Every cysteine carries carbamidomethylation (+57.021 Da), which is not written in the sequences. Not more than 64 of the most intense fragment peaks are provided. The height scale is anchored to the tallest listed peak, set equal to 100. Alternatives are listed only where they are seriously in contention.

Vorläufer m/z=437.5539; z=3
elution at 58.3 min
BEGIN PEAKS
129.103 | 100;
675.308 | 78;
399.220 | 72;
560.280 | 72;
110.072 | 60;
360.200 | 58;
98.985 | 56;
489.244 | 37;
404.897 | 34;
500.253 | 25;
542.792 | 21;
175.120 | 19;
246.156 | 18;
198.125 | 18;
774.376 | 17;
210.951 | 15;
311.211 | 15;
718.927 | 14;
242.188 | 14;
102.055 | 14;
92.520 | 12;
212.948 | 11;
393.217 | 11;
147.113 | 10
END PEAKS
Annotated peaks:
- y1+ +R, 175.120
- y2+ +A, 246.156
- y3+ +N, 360.200
- y4+ +E, 489.244
- y5+ +A, 560.280
- y6+ +D, 675.308
- y7+ +V, 774.376
- b2+ +KL, 242.188
- y10-H3PO4++, 542.792
- b3-H3PO4+, 311.211
- p-H3PO4+++, 404.897
- imm(E), 102.055
Peptide call: KLS[+79.9663]KVDAENAR
Match probability: 0.99
PTMs: phosphorylation on S3; Molecular formula: C51H92N17O21P; Error: +0.6 ppm; Bonds covered: 8 of 10; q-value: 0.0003

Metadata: The sample is from Caenorhabditis elegans. The study asks how C. elegans encodes a learned salt concentration, and seeks neuronal targets of the kinase PKC-1. Neuron-specific proteins were biotinylated by pan-neuronal TurboID and enriched with streptavidin. Total and phosphopeptide profiles were then compared between pkc-1 loss-of-function mutants and worms expressing gain-of-function pkc-1 pan-neuronally, in triplicate. Digestion of the proteins employed trypsin. Instrument: Q Exactive HF, HCD.